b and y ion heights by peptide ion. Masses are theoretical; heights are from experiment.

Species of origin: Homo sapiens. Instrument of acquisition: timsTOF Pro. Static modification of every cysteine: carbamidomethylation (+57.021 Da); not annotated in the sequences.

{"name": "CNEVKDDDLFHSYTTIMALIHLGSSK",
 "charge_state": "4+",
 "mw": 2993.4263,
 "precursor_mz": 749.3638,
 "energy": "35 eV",
 "mz": [275.081,314.674,371.216,378.198,404.123,427.758,463.277,491.282,503.192,528.797,545.229,628.341,631.287,635.863,686.387,687.293,730.809,741.425,746.314,767.919,811.435,812.341,854.509,861.341,862.865,879.964,913.388,925.547,953.498,969.931,976.368,1035.451,1056.587,1070.969,1184.053,1236.520,1246.628,1270.719],
 "I": [505,793,484,433,803,258,587,906,896,587,608,999,618,824,690,113,752,762,525,371,350,299,587,618,577,391,525,494,216,124,278,659,288,598,577,484,299,608],
 "label": ["b(2)","y(6)^2+","y(7)^2+","y(4)","b(3)","y(8)^2+","y(9)^2+","y(5)","b(4)","y(10)^2+","b(9)^2+","y(6)","b(5)","y(12)^2+","y(13)^2+","b(11)^2+","b(12)^2+","y(7)","b(6)","y(14)^2+","y(15)^2+","b(13)^2+","y(8)","b(7)","b(14)^2+","y(16)^2+","b(15)^2+","y(9)","y(17)^2+","b(16)^2+","b(8)","b(17)^2+","y(10)","b(18)^2+","b(20)^2+","b(10)","y(22)^2+","y(12)"]}

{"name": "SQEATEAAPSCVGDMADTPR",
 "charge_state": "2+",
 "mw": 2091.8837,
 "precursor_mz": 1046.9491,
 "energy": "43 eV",
 "mz": [216.098,272.172,345.140,373.219,416.178,488.246,517.225,559.283,646.268,690.324,717.305,788.342,805.351,862.372,885.395,961.441,1132.458,1231.526,1288.547,1305.556,1376.593,1447.630,1677.721],
 "I": [76,479,194,506,506,500,444,493,305,375,340,999,194,611,180,194,569,166,257,395,243,76,83],
 "label": ["b(2)","y(2)","b(3)","y(3)","b(4)","y(4)","b(5)","y(5)","b(6)","y(6)","b(7)","b(8)","y(7)","y(8)","b(9)","y(9)","b(11)","b(12)","b(13)","y(12)","y(13)","y(14)","y(16)"]}

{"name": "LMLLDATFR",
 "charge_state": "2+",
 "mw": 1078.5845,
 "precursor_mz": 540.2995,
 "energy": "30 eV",
 "mz": [245.132,322.187,358.216,423.235,494.272,586.327,609.299,722.383,758.412,835.467,966.508],
 "I": [311,60,72,269,999,180,461,455,461,515,335],
 "label": ["b(2)","y(2)","b(3)","y(3)","y(4)","b(5)","y(5)","y(6)","b(7)","y(7)","y(8)"]}